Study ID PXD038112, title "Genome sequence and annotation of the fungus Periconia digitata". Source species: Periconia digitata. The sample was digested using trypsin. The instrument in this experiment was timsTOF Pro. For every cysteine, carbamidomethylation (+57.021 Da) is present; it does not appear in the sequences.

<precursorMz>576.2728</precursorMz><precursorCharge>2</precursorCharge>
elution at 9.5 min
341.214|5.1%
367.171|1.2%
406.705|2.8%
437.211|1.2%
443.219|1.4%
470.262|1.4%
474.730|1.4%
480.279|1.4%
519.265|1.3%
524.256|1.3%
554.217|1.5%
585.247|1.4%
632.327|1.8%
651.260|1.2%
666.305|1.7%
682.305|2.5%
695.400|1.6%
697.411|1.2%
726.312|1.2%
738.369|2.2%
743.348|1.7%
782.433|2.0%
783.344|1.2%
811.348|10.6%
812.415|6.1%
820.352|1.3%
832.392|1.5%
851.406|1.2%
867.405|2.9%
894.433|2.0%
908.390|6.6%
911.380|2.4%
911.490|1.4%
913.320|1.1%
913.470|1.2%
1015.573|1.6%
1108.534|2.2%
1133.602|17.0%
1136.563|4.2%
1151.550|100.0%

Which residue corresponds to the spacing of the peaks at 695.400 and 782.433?
Observed difference: 87.033. Matching residue: serine (S). Residue mass: 87.032.

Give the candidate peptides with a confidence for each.
[Gln->pyro-Glu]-QEESKPEPPK [confident]

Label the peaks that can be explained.
y3	341.214
y4	470.262
b5	585.247
b6	682.305
y6	695.400
y7	782.433
a7	783.344
b7	811.348
y8-NH3	894.433
b8	908.390
y8	911.490
precursor	1151.550

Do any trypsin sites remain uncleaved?
No, none.

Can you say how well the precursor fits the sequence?
That is an error of -17.0 ppm, since the calculated m/z is 576.2826.

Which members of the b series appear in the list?
b5, b6, b7 and b8.

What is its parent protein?
dihydrolipoyllysine-residue succinyltransferase (PDIGIT_LOCUS12070, A0A9W4UNH5), residues 255 to 264.